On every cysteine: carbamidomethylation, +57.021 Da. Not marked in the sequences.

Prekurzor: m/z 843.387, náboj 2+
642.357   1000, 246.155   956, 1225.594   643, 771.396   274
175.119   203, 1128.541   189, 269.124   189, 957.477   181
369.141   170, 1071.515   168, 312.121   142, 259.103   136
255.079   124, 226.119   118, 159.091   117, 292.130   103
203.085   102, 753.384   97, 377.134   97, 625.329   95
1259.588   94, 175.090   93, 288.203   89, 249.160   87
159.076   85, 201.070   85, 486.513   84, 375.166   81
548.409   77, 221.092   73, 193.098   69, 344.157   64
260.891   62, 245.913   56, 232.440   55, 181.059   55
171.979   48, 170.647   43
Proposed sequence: MASGNPGNWEPALDAR
Probability: 99%
Modified residues: none | Chemical formula: C71H108N22O24S | Monoisotopic mass: 1684.7628 Da | Share of listed intensity explained: 72% | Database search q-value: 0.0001 | Protein's organism: Madurella mycetomatis | Neutral mass: 1684.759 Da | Residues the ladder does not order: M1-A2, S3-N5, P11-D14
Fragment ions:
AS internal: 159.08
immonium W: 159.09
a2: 175.09
y1: 175.12
b2: 203.09
y2: 246.16
SGN internal: 259.10
GNP internal: 269.12
y3-NH3: 344.16
y6-NH3: 625.33
y6: 642.36
y7-H2O: 753.38
y7: 771.40
y8: 957.48
y9: 1071.52
y10: 1128.54
y11: 1225.59

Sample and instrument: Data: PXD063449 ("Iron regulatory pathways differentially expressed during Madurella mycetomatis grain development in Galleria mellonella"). The sample was prepared from Madurella mycetomatis. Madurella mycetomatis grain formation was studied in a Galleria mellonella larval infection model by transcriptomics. Experimental condition: strain: MM55; material: mycelia; treatment: iron limitation; time: 7 days; medium: iron-deplete yeast nitrogen base with glucose and glutamine, pH 6.5; extract: SDS lysate, FASP tryptic digest. Cleaved with trypsin. Instrument used: Q Exactive. Fragmentation used: HCD.